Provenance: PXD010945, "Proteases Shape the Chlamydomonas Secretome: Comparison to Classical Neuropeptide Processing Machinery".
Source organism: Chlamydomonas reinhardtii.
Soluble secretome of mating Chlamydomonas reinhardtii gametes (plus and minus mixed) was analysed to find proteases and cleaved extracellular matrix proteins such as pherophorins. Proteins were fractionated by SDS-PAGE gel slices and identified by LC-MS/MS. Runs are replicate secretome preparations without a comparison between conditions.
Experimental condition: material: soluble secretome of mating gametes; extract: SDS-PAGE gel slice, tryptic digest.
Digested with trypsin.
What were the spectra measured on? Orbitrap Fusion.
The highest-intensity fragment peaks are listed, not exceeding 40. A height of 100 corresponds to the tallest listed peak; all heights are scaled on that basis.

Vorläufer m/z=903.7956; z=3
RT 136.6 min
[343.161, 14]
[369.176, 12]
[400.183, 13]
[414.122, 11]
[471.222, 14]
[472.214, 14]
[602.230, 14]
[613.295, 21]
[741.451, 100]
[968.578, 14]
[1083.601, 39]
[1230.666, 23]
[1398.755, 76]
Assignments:
y7 741.451
y9 +NL 968.578
y10 +D 1083.601
y11 +F 1230.666
y13 +PA 1398.755
b4 400.183
b5 +A 471.222
b7 +AA 613.295
internal VDQ 343.161
Peptide call: GVDQAAAVNDLEQPAFDNLPELAALK
Probability correct: 0.90
Could also be: nothing close
Calculated monoisotopic mass: 2708.3657 Da
Error: -0.3 ppm
Protein's organism: Chlamydomonas reinhardtii
Observed mass: 2708.365 Da